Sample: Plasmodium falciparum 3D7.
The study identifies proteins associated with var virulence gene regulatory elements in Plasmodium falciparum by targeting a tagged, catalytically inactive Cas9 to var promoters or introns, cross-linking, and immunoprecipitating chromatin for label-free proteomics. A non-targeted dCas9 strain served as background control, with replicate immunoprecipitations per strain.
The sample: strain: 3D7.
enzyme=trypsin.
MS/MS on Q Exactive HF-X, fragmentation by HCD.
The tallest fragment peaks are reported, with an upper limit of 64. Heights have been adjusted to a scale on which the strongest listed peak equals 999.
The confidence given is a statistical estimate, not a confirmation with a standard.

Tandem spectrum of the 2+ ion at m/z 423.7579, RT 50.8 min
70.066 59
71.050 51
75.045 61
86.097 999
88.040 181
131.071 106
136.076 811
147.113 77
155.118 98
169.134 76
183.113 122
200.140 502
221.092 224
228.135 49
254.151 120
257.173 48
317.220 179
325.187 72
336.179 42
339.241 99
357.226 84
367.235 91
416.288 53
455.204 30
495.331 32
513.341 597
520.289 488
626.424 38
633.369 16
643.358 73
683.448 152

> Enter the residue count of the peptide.
8 amino acid residues.

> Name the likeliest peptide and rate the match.
YGIPVGLK
Est. probability: 99%

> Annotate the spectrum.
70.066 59 immonium P
71.050 51 n/a
75.045 61 n/a
86.097 999 immonium L/I
88.040 181 n/a
131.071 106 n/a
136.076 811 immonium Y
147.113 77 y1
155.118 98 n/a
169.134 76 n/a
183.113 122 n/a
200.140 502 n/a
221.092 224 b2
228.135 49 n/a
254.151 120 int. PVG
257.173 48 y5 2+
317.220 179 y3
325.187 72 n/a
336.179 42 n/a
339.241 99 n/a
357.226 84 n/a
367.235 91 int. GIPV
416.288 53 y4
455.204 30 n/a
495.331 32 n/a
513.341 597 y5
520.289 488 n/a
626.424 38 y6
633.369 16 n/a
643.358 73 n/a
683.448 152 y7

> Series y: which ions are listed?
y1, y3, y4, y5, y6 and y7.

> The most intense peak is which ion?
At m/z 86.097 the ion is immonium L/I, which denotes the immonium ion of leucine or isoleucine.

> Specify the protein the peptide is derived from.
60S ribosomal protein L5, putative (PF3D7_1424100, Q8ILL3), residues 86 to 93.